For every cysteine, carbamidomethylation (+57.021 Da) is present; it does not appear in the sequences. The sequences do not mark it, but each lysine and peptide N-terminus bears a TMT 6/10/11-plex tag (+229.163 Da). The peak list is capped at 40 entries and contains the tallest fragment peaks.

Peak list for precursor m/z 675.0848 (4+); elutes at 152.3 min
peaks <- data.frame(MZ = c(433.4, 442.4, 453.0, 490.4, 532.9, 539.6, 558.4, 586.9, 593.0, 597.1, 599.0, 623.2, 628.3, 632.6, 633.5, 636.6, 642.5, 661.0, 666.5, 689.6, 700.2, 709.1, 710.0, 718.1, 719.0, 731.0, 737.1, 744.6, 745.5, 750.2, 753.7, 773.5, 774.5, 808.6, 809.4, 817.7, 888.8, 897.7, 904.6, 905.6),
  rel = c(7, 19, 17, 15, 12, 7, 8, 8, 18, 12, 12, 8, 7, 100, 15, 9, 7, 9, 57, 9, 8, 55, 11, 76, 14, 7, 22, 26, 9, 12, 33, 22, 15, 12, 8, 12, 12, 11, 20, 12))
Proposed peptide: VIPSFMCQAGDFTNHN(+0.98)GTGGK (confidence 65%); VIPSFMCQAGDFTN(+0.98)HNGTGGK (confidence 25%)
The doubt is over which residue is modified.
Taxon: Homo sapiens | Measured neutral mass: 2696.310 Da
Fragment matches for the leading candidate:
* 433.4 = y2
* 442.4 = b2
* 490.4 = y3
* 539.6 = b3
* 558.4 = y9^2
* 599.0 = y15^3
* 642.5 = y16^3
* 661.0 = b10^2
* 689.6 = y11^2
* 709.1 = y12-H2O^2 or b11-H2O^2
* 718.1 = y12^2
* 753.7 = y13^2
* 773.5 = b5
* 817.7 = y14^2
* 897.7 = y15^2
* 904.6 = b6
* 905.6 = b6 M+1

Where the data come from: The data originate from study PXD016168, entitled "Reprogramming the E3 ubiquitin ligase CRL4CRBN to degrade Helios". Source species: Homo sapiens. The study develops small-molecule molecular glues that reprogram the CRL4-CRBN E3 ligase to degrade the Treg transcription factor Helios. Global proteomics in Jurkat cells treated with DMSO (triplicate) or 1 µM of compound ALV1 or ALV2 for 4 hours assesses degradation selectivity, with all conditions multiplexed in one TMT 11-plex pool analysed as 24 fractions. Sample conditions: run type: fraction series; strain: Jurkat; material: cells; health: T-cell acute lymphoblastic leukemia cell line; time: 4 hours; tmt channels: vehicle (DMSO) x3, ALV1 1 µM, ALV2 1 µM; fraction: 24. Protease used: trypsin. Spectra were acquired by CID fragmentation; the instrument was Orbitrap Fusion Lumos. Fragment m/z values are accurate only to about 0.5.